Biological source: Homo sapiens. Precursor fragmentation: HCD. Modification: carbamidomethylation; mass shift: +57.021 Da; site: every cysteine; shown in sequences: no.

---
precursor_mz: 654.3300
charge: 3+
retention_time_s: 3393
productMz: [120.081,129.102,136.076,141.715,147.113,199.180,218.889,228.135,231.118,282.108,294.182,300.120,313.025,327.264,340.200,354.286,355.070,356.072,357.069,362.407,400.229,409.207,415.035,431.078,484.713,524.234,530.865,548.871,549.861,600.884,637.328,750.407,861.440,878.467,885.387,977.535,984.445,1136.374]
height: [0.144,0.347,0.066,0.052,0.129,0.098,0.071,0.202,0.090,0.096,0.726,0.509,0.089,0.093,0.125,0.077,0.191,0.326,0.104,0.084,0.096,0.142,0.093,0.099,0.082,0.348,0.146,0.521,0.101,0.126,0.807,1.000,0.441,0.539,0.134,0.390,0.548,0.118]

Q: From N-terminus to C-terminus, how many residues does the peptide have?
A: The peptide has 17 residues.

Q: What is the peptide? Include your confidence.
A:
1) PSDPNKDMVVQLIDDFK, very strong

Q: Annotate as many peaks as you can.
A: imm(F) = 120.081 | y1-H2O = 129.102 | y1 = 147.113 | int(VQ) = 228.135 | int(MV) = 231.118 | b3-H2O = 282.108 | y2 = 294.182 | b3 = 300.120 | int(PNK) = 340.200 | y3 = 409.207 | y4 = 524.234 | y5 = 637.328 | y6 = 750.407 | y7-NH3 = 861.440 | y7 = 878.467 | b8 = 885.387 | y8 = 977.535 | b9 = 984.445

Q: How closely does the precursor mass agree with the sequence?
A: The expected m/z is 654.3277, making the error +3.6 ppm.

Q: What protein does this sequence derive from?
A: SRSF protein kinase 2 (SRPK2, P78362), residues 137 to 153.

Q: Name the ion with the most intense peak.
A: Peak m/z 750.407 -> y6: the last 6 residues (LIDDFK), charge 1+.